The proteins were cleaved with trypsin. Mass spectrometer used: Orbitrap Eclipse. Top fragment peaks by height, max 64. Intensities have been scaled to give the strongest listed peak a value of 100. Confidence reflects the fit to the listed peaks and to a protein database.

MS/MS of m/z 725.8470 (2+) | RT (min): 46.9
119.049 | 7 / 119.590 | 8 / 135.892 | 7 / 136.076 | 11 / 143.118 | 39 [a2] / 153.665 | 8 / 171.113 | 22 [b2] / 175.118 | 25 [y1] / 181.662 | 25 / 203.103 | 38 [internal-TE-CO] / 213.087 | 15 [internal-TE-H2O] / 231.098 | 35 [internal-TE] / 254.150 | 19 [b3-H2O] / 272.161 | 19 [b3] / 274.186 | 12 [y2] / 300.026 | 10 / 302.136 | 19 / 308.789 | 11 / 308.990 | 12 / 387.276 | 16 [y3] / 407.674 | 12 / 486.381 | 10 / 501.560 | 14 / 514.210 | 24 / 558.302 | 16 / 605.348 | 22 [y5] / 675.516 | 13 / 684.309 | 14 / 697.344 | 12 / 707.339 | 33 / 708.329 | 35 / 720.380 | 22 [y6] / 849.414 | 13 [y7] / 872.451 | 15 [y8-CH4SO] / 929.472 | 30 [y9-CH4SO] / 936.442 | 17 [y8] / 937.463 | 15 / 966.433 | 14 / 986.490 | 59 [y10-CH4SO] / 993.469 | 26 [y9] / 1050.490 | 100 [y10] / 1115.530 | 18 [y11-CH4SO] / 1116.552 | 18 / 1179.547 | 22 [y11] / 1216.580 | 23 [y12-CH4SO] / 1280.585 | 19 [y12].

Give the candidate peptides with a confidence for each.
AVTEGGSEDAM(+15.99)LVR (prob. 99%)

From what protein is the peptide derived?
Possible hydrolase (atsF, Q6MX15), residues 312 to 325.